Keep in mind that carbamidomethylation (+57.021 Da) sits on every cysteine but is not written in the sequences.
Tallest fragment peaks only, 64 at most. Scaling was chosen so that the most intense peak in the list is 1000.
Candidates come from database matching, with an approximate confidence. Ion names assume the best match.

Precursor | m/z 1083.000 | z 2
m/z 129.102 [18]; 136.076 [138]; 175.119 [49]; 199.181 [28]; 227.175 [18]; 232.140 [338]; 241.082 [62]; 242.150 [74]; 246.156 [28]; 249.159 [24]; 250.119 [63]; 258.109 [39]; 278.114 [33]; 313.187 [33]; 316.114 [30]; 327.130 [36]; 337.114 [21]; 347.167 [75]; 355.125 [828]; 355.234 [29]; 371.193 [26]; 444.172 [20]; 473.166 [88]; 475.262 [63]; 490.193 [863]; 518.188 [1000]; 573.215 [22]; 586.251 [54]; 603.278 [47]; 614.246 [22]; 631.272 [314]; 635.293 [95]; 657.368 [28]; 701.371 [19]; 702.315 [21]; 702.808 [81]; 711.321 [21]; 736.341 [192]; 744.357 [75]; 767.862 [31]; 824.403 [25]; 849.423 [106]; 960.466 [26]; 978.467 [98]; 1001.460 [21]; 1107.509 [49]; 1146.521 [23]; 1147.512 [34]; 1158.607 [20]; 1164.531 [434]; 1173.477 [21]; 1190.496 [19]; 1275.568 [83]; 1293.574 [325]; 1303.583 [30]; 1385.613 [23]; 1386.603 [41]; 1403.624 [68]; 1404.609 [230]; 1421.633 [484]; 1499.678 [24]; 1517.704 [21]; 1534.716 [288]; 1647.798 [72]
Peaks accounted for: 518.188 (b4), 490.193 (a4), 355.125 (b3), 1421.633 (y12), 1164.531 (y10), 232.140 (y2), 1293.574 (y11), 631.272 (b5), 1534.716 (y13), 1404.609 (y12-NH3), 736.341 (y6), 136.076 (imm(Y)), 849.423 (y7), 978.467 (y8), 635.293 (y5), 1275.568 (y11-H2O), 702.808 (y12-NH3²⁺), 347.167 (y3), 744.357 (b6), 242.150 (int. IQ), 1647.798 (y14), 1403.624 (y12-H2O), 250.119 (int. NY-CO), 475.262 (y4), 241.082 (b2), 175.119 (y1), 1107.509 (y9), 603.278 (a5), 258.109 (int. QE), 327.130 (a3), 1147.512 (y10-NH3), 278.114 (int. NY), 767.862 (y13²⁺), 316.114 (int. EGE), 355.234 (int. LIQ), 199.181 (int. LI-CO), 960.466 (y8-H2O), 371.193 (int. IQE), 824.403 (y14²⁺), 1146.521 (y10-H2O), 614.246 (b5-NH3), 711.321 (y12²⁺), 1001.460 (b8), 702.315 (y12-H2O²⁺), 337.114 (b3-H2O), 444.172 (int. QEGE), 227.175 (int. LI)
Assignment: (pyro)-QENYLIQEGEEITCKDGR
Conf.: 99%
Formula: C90H141N25O35S; Share of listed intensity explained: 93%; Source protein: Complement factor H (CFH, P08603); Location: 840-857; Neutral mass: 2163.985 Da; Residues whose order the peaks leave open: Q1-E2

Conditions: Species: Homo sapiens. Conditions of this sample: clinical group: histologically normal; time: adult; material: gallbladder; extract: basic reversed-phase peptide fractionation; method: basic reversed-phase fractionation, LTQ Orbitrap Elite; fraction: 19. The fragments were produced by HCD.